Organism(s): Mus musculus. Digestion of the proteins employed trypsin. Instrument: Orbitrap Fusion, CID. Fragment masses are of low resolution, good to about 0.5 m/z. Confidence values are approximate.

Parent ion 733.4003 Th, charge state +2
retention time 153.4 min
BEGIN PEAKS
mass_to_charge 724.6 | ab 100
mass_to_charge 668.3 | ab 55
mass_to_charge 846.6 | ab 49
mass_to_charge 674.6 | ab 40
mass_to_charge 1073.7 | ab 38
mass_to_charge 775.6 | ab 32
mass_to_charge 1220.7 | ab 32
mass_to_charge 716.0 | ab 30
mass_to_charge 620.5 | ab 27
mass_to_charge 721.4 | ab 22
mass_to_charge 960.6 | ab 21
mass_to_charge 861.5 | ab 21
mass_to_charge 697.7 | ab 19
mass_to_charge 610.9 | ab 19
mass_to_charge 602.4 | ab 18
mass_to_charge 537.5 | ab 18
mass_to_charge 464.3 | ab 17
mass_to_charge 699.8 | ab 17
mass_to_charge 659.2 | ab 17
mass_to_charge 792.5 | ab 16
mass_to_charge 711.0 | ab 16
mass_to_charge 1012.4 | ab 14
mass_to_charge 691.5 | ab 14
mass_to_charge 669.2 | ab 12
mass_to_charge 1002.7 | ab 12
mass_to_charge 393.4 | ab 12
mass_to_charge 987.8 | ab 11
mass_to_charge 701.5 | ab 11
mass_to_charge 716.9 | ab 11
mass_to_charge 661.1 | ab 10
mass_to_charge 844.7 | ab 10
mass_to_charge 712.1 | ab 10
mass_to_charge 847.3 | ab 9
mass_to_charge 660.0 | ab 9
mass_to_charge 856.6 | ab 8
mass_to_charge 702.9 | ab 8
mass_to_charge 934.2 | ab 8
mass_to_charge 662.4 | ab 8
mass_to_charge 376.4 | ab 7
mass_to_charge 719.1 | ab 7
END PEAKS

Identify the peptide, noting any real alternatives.
(tmt)-FSPLTANLM(ox)NL 99%

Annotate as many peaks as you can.
724.6 = precursor-H2O++, 846.6 = b6+, 674.6 = b4+, 1073.7 = b8+, 775.6 = b5+, 1220.7 = b9+, 620.5 = y5+, 960.6 = b7+, 464.3 = b2+, 792.5 = y7+, 691.5 = y6+, 1002.7 = y9+, 393.4 = y3+, 376.4 = y3-NH3+

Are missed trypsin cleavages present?
There are none.

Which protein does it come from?
ATP synthase peripheral stalk subunit OSCP, mitochondrial (Atp5po, Q9DB20), residues 101 to 111.